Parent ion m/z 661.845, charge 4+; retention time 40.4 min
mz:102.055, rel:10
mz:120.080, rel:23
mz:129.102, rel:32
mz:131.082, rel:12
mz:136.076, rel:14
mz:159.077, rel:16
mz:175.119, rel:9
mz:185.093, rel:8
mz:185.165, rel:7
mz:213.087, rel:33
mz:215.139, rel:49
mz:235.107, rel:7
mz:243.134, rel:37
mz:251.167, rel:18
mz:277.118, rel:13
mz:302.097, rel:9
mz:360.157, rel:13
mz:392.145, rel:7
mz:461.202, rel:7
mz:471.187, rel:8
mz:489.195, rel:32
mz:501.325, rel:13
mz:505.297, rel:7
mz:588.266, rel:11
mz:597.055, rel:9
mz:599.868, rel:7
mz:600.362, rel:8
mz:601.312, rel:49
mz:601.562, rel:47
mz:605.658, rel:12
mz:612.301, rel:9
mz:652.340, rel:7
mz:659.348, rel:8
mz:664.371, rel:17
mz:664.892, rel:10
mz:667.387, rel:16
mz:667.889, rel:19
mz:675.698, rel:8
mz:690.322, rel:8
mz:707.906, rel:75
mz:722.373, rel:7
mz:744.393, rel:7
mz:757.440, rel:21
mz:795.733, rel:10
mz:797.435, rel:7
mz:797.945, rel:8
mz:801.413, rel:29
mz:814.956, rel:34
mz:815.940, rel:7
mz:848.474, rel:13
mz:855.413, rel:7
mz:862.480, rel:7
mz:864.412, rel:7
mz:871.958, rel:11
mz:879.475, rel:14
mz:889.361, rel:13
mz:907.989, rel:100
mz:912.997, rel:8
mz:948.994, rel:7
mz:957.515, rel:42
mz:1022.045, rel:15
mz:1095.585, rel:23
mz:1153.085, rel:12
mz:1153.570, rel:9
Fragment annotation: 175.119 y1, 501.325 y4, 251.167 y4^2, 599.868 y10^2, 707.906 y12^2, 757.440 y13^2, 505.297 y13^3, 814.956 y14^2, 879.475 y15^2, 907.989 y16^2, 605.658 y16^3, 957.515 y17^2, 1022.045 y18^2, 1095.585 y19^2, 1153.085 y20^2, 801.413 y21^3, 601.312 y21^4, 243.134 b2, 215.139 a2, 185.093 int(PD-CO), 213.087 int(PD), 277.118 int(FE), 302.097 int(GED), 360.157 int(PDF), 392.145 int(DFE), 489.195 int(EPDF), 588.266 int(PDFEV), 102.055 imm(E), 120.080 imm(F), 601.562 y21^4 M+1
Possible identities:
- IEPDFEVGEDVSEEVKLIDLGRR | 0.99
Theoretical neutral mass: 2643.3392 Da | Bonds covered: 13 of 22 | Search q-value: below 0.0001 | From protein: Transcription termination/antitermination protein NusA (nusA, F0RCH8) | Location: 86-108 | Order not shown by the fragments: I1-E2, S12-E13, E14-D19, L20-R22

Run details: The study's record names Cellulophaga lytica and Pseudosulfitobacter pseudonitzschiae. Conditions of this sample: material: cells from agar colonies; medium: RMAR agar (1.2% agar). The peptides result from digestion with trypsin. Peptides were fragmented with HCD and the spectra were recorded on Orbitrap Exploris 480.